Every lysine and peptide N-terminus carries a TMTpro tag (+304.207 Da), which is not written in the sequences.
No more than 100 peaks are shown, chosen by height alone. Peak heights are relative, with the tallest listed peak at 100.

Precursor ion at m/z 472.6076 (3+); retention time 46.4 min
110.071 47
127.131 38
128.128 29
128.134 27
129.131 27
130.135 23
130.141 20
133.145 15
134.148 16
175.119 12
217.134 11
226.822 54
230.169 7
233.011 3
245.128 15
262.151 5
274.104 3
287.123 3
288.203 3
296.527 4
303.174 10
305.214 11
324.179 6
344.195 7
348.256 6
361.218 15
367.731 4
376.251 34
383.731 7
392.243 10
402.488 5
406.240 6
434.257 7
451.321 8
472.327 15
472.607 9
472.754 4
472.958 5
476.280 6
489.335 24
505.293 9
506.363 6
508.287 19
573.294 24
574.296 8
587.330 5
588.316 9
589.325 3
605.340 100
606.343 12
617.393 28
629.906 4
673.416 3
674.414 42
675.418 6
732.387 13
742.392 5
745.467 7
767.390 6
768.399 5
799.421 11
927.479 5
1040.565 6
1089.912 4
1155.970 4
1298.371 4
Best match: ALQGHPFVSR, 99%
Modifications: only the fixed ones | Precursor mass error: +0.3 ppm | Explained intensity: 72% | From protein: Lipoprotein (Bd3634, Q6MHB6) | Protein positions: 297-306 | Observed mass: 1414.801 Da | Order not fixed by the main ion series: none
Peaks accounted for: 175.119 y1, 262.151 y2, 361.218 y3, 508.287 y4, 605.340 y5, 303.174 y5^2, 742.392 y6, 799.421 y7, 927.479 y8, 1040.565 y9, 376.251 b1, 489.335 b2, 617.393 b3, 674.414 b4, 406.240 b5^2, 344.195 y3-NH3, 587.330 y5-H2O, 588.316 y5-NH3, 348.256 a1, 472.607 parent^3, 217.134 PF-CO internal, 245.128 PF internal, 110.071 immonium H, 305.214 intact tag, 127.131 reporter ion, 128.128 reporter ion, 128.134 reporter ion, 129.131 reporter ion, 130.135 reporter ion, 130.141 reporter ion, 133.145 reporter ion, 134.148 reporter ion, 589.325 y5-NH3 13C, 606.343 y5 13C, 675.418 b4 13C

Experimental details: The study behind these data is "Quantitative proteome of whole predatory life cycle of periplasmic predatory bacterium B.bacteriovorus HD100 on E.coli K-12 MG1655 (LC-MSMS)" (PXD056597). Sample from Bdellovibrio bacteriovorus HD100. Conditions of this sample: strain: HD100 and K-12 MG1655; material: cell pellet; genotype: wild type; medium: Ca/HEPES buffer. Cleaved with trypsin. Spectra were acquired on Orbitrap Fusion Lumos.